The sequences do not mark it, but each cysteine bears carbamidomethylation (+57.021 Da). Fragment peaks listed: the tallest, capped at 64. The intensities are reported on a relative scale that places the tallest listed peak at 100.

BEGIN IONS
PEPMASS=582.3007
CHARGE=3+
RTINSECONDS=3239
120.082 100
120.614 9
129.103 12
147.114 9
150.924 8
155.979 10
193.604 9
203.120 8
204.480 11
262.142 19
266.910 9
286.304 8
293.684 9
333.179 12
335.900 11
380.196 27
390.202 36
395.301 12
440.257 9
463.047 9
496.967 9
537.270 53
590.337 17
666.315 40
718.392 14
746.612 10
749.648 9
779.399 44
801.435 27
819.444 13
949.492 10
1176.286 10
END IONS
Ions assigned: 120.08 = immonium F; 129.10 = y1-H2O; 147.11 = y1; 262.14 = y2; 333.18 = y3; 380.20 = b3; 390.20 = y4; 440.26 = int PLQT; 537.27 = y5; 590.34 = b5; 666.32 = y6; 718.39 = b6; 779.40 = y7; 801.44 = b7-H2O; 819.44 = b7; 949.49 = b8-NH3
Interpretation: LEHPLQTFLEFGADK
Assignment confidence: 0.99
Modified residues: none | Elemental formula: C81H121N19O24 | Theoretical neutral mass: 1743.8832 Da | Mass error: -1.7 ppm | Bonds covered: 11 of 14 | Taxon: Trichoplusia ni | Precursor neutral mass: 1743.880 Da | Order not shown by the fragments: L1-H3, P4-L5

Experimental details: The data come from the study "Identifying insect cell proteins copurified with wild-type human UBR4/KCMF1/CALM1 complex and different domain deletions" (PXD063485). The specimen is from Trichoplusia ni. Experimental condition: strain: High Five cells; material: purified recombinant human UBR4/KCMF1/CALM1 complex with copurified insect proteins; extract: HisTrap affinity and size-exclusion purification. Enzymatic digestion was performed using trypsin. Precursors were fragmented using HCD; instrument: Orbitrap Exploris 480.